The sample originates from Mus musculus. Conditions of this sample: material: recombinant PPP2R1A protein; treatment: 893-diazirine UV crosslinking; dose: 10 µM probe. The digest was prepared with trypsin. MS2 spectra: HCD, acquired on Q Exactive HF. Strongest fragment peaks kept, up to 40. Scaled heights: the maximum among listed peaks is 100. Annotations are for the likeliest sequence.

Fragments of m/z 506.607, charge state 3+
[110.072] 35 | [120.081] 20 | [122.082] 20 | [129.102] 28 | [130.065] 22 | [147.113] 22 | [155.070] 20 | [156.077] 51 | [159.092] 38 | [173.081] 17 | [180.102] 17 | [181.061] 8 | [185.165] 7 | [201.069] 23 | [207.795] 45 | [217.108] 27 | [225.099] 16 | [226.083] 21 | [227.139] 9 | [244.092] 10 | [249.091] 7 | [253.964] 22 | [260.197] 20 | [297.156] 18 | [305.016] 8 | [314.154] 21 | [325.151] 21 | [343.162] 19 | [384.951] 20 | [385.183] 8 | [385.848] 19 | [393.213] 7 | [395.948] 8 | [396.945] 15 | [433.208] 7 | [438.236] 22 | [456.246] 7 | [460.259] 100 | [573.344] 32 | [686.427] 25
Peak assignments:
147.11: y1 +K
260.20: y2 +I
460.26: y4 +PC
573.34: y5 +L
686.43: y6 +I
244.09: b2 +EN
343.16: b3 +V
456.25: b4 +I
129.10: y1-H2O
226.08: b2-H2O
325.15: b3-H2O
438.24: b4-H2O
314.15: int(LPC)
Match: ENVIM[+15.9949]TQILPCIK
Conf.: almost certain, 99%
Mods: oxidation on M5
Calculated mass: 1516.7993 Da
Bond coverage: 8 of 12
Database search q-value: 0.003
Precursor neutral mass: 1516.799 Da
Stretches of unproven order: E1-N2, M5-Q7, P10-C11